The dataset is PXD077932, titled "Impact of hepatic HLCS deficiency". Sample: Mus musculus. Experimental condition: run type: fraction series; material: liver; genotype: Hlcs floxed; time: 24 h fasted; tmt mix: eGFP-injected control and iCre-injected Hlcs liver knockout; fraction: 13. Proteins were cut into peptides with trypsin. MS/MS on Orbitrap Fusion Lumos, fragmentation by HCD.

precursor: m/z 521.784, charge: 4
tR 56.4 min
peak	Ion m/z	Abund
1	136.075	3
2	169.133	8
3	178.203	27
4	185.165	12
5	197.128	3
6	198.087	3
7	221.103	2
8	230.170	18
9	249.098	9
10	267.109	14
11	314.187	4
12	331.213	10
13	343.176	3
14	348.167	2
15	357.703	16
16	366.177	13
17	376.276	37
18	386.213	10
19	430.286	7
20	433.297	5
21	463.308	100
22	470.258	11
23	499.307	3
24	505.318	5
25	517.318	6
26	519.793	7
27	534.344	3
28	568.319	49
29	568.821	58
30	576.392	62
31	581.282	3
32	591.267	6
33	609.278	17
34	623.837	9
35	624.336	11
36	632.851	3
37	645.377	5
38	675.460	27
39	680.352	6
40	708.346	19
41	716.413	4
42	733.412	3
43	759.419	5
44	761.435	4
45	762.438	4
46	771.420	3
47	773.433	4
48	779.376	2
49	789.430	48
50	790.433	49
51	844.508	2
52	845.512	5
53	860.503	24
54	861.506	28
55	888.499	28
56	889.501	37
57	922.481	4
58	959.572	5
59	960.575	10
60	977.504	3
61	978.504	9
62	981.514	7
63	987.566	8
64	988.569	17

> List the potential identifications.
1. EHVWGVLQPVYDREK(tmt), 99%

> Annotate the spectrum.
- y_1, 376.276
- y_2, 505.318
- y_3^2+, 331.213
- y_5^2+, 470.258
- y_6^2+, 519.793
- y_7^2+, 568.319
- b_2, 267.109
- b_3, 366.177
- b_5, 609.278
- b_6, 708.346
- y_4-NH3, 759.419
- y_5-NH3, 922.481
- y_8-NH3^2+, 623.837
- b_2-H2O, 249.098
- b_3-H2O, 348.167
- b_5-H2O, 591.267
- a_5, 581.282
- a_6, 680.352
- VWG internal, 343.176
- Imm-Y, 136.075
- tag ion, 230.170
- y_7^2+ isotope, 568.821
- y_8-NH3^2+ isotope, 624.336